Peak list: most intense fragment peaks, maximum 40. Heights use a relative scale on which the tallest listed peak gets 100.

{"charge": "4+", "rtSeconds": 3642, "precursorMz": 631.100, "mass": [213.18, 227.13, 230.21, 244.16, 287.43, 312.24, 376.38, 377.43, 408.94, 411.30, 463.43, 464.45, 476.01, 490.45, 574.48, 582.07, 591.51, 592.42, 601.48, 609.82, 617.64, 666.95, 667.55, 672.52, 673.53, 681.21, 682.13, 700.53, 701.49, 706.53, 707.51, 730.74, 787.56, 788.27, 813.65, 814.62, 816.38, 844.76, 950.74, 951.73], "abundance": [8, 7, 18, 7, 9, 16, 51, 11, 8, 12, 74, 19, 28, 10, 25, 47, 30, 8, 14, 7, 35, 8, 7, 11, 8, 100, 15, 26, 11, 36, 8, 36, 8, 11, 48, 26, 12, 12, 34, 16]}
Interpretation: (tmt)-SLGNVIHPDVVVNGGQDQSK(tmt)
Conf.: 99%
Other candidates: none found
Modified residues: a TMT 6/10/11-plex tag on the N-terminus and a TMT 6/10/11-plex tag on K20 | Theoretical neutral mass: 2520.3702 Da | Backbone bonds with an ion: 14 of 19 | From protein: Isoleucine--tRNA ligase, mitochondrial (IARS2, Q9NSE4) | Protein positions: 668-687 | Taxon: Homo sapiens
Peak labels:
ion	m/z
y1	376.38
y1 isotope	377.43
y2	463.43
y2 isotope	464.45
b7++	476.01
y3-NH3	574.48
b9++	582.07
y3	591.51
y3 isotope	592.42
b4	601.48
b11++	681.21
b5	700.53
b5 isotope	701.49
y4	706.53
y4 isotope	707.51
b12++	730.74
b13++	787.56
b6	813.65
b6 isotope	814.62
b14++	816.38
b15++	844.76
b7	950.74
b7 isotope	951.73

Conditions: In terms of species, the sample is from Homo sapiens. Proteolysis was carried out with trypsin. Instrument: Orbitrap Fusion (fragmentation by HCD). Fragment tolerance: 0.5 m/z.